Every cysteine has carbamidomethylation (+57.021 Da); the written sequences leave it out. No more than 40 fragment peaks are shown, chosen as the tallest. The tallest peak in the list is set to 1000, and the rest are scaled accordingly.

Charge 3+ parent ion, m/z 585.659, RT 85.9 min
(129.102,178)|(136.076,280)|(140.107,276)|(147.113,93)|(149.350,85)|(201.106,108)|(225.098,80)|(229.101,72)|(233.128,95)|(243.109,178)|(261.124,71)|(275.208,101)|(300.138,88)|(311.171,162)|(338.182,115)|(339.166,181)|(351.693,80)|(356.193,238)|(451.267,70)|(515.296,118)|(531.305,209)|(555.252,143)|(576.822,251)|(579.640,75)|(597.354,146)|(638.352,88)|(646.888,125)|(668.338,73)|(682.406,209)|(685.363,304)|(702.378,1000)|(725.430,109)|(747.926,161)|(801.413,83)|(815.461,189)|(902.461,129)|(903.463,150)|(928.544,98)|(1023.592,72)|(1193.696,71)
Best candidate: YPMAVGLNK(+56.03)GHK(+56.03)VTK [85%]
Modified residues: propionylation on K9 and propionylation on K12
Elemental formula: C80H131N21O21S
Share of listed intensity explained: 34%
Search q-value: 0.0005
Protein match: Large ribosomal subunit protein eL36 (RPL36, Q9Y3U8)
Species: Homo sapiens
Explained peaks: y1-H2O at 129.102, Y immonium at 136.076, y1 at 147.113, a2 at 233.128, b2 at 261.124, internal PMA at 300.138, internal NK(+56.03)G at 356.193, y14 3+ at 531.305, y10 2+ at 597.354, y11 2+ at 646.888, y12 2+ at 682.406, y6 at 725.430, y13 2+ at 747.926, y8 at 1023.592, y10 at 1193.696

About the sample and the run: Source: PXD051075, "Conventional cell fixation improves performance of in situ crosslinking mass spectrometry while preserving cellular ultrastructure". Species listed for the study: Escherichia coli and Homo sapiens. Proteolysis was carried out with trypsin. How were the spectra acquired? On Orbitrap Eclipse, using HCD.